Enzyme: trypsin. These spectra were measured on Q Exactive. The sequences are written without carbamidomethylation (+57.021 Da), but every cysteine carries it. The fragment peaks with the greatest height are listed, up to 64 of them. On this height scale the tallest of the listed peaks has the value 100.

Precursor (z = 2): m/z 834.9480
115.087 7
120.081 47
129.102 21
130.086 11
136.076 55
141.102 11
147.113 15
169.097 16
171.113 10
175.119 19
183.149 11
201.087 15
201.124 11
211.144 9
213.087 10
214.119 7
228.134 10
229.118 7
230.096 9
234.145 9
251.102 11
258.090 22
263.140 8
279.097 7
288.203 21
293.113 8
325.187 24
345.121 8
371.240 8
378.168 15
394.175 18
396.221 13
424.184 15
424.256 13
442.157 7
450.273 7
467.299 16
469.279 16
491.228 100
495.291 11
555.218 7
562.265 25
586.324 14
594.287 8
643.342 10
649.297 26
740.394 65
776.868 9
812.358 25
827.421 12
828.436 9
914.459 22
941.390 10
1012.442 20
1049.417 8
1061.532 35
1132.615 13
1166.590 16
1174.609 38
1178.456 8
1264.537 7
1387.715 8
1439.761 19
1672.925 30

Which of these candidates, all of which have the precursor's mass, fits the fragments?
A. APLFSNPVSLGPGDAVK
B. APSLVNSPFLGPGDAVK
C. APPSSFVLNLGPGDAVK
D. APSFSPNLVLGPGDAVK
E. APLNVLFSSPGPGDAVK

The answer is E, APLNVLFSSPGPGDAVK. Number of matched b and y ions: 5 for A, 4 for B, 4 for C, 4 for D and 12 for E.

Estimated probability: 0.99
Peak labels:
147.113	y1 +K
586.324	y6
643.342	y7 +G
740.394	y8 +P
827.421	y9 +S
914.459	y10 +S
1061.532	y11 +F
1174.609	y12 +L
1387.715	y14 +NV
169.097	b2 +AP
396.221	b4 +LN
495.291	b5 +V
129.102	y1-H2O
130.086	y1-NH3
141.102	a2
467.299	a5
325.187	internal PLN
424.184	internal PGPGD
424.256	internal PLNV
120.081	imm(F)